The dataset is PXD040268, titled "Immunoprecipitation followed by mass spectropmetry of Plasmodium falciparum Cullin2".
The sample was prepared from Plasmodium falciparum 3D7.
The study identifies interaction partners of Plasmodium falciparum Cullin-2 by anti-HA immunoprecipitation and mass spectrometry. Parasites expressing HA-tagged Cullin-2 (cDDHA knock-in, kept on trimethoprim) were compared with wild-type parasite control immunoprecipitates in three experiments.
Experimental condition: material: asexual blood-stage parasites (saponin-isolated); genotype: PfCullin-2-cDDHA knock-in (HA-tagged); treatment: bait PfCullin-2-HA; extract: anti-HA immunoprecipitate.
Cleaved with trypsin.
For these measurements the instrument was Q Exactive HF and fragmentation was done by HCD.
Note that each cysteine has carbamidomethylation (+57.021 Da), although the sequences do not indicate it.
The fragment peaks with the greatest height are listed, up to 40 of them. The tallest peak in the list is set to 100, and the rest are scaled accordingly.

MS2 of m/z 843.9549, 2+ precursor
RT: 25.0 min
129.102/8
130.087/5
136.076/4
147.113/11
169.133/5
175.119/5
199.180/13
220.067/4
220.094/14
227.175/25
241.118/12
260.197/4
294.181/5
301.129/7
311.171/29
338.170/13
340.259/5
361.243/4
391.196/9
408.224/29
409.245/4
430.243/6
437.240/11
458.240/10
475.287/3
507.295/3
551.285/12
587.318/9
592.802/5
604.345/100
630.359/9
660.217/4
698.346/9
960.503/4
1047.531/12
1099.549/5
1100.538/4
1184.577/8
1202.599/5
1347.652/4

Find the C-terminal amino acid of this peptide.
That is lysine (K).

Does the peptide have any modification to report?
No, none.

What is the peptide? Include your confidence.
LLIYHSEENINTLK
Conf.: 99%

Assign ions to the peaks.
129.102 → y1-H2O
130.087 → y1-NH3
136.076 → immonium Y
147.113 → y1
199.180 → a2
227.175 → b2
260.197 → y2
340.259 → b3
361.243 → y3
475.287 → y4
592.802 → y10^2+
960.503 → y8
1047.531 → y9
1099.549 → b9
1347.652 → y11